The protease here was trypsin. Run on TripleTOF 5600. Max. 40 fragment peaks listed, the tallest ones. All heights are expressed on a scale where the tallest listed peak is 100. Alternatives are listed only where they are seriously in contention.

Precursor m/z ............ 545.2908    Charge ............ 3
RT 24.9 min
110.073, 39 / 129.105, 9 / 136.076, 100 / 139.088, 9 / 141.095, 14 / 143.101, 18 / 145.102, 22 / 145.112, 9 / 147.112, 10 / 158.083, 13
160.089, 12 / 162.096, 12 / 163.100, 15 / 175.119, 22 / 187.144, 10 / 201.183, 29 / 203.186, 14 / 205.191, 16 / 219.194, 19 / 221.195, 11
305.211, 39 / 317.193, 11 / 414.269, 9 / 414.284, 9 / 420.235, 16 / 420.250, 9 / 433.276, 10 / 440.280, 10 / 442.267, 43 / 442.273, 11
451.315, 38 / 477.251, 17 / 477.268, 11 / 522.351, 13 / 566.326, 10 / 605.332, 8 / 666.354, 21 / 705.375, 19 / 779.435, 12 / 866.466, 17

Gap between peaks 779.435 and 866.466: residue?
The gap amounts to 87.031; the matching residue is serine (S) at residue mass 87.032.

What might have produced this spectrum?
  [+304.2054]-HYYSITINYR [99%]

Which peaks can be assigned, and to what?
immonium Y	136.076
int(ITIN)	442.267
cleaved tag	305.211
immonium H	110.073
y1	175.119
y5	666.354
y7	866.466
y6	779.435
b1	442.273
a1	414.269
b2	605.332

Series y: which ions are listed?
y1, y5, y6 and y7.

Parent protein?
MPN domain-containing protein (PSMD14, A0ABI7Y6G0), residues 215 to 224.